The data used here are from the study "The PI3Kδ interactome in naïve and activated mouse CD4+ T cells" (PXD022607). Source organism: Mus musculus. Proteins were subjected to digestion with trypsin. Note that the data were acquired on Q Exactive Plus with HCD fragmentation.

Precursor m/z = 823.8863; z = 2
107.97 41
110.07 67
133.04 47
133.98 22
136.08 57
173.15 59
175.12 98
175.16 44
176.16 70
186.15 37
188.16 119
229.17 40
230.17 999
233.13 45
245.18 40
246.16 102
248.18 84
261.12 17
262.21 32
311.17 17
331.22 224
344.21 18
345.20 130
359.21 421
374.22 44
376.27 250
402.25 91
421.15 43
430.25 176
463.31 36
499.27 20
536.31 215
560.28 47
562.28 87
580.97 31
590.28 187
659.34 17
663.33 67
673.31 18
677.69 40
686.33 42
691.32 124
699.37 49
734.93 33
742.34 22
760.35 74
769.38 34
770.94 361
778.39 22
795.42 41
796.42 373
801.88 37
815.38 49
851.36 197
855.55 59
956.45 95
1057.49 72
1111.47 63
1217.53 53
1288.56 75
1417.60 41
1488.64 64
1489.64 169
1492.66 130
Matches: {"[TMT6plex]-EAC[Carbamidomethyl]TC[Carbamidomethyl]PYC[Carbamidomethyl]K[TMT6plex]": "99%"}
Molecular formula: C63[13C]8H113N15[15N]2O21S3 | Matched intensity: 63% | Bonds covered: 8 of 8 | Source protein: Transcription factor Sp1 (Sp1, O89090) | Residues: 603-611 | Measured neutral mass: 1645.758 Da
Matched peaks: 133.04 immonium C(cam), 136.08 immonium Y, 230.17 whole tag, 233.13 internal-PY-CO, 261.12 internal-PY, 331.22 a1, 359.21 b1, 376.27 y1, 402.25 a2, 421.15 internal-C[Carbamidomethyl]PY, 430.25 b2, 536.31 y2, 562.28 a3, 590.28 b3, 663.33 a4, 673.31 b4-H2O, 691.32 b4, 699.37 y3, 796.42 y4, 815.38 parent-NH3++, 851.36 b5, 956.45 y5, 1057.49 y6, 1111.47 b7, 1217.53 y7, 1288.56 y8